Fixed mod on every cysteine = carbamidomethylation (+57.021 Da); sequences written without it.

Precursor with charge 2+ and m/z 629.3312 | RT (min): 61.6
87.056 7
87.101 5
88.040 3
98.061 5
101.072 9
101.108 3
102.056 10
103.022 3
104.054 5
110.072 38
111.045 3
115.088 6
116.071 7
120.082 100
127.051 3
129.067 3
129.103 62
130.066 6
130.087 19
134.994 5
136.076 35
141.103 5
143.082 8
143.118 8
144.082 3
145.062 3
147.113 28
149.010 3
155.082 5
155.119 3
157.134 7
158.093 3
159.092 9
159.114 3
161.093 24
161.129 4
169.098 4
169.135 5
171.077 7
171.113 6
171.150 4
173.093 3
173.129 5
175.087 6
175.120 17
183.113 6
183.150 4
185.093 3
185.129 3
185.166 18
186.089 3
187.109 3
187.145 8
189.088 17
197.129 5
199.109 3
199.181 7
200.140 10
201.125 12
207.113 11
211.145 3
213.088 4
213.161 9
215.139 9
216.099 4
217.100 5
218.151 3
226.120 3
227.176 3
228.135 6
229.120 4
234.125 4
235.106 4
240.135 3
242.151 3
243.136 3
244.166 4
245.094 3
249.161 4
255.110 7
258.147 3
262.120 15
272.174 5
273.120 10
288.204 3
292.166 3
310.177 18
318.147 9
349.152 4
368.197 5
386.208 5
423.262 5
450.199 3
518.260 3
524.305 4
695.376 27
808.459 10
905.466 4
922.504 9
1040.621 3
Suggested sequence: TSFNIGNTLYK
Match confidence: 99%
Monoisotopic mass: 1256.6401 Da | Intensity explained: 49% | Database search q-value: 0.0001 | Measured neutral mass: 1256.648 Da | Order not shown by the fragments: T1-S2, G6-N7
Annotation: 120.082 [imm. F]; 129.103 [y1-H2O]; 136.076 [imm. Y]; 147.113 [y1]; 695.376 [y6]; 161.093 [a2]; 130.087 [y1-NH3]; 310.177 [y2]; 189.088 [b2]; 273.120 [int(GNT)]; 808.459 [y7]; 922.504 [y8]; 318.147 [b3-H2O]; 87.056 [imm. N]; 171.077 [b2-H2O]; 255.110 [int(GNT-H2O)]; 386.208 [int(IGNT)]; 423.262 [y3]; 524.305 [y4]; 349.152 [int(SFN)]; 292.166 [y2-H2O]; 101.108 [imm. K]; 450.199 [b4]

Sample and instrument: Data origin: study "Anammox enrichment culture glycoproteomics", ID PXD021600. Species listed for the study: Candidatus Kuenenia stuttgartensis and Candidatus Brocadia sapporoensis. Recorded for this sample: material: enrichment culture biomass. Peptides were generated by digestion with trypsin. Acquired on Q Exactive with HCD.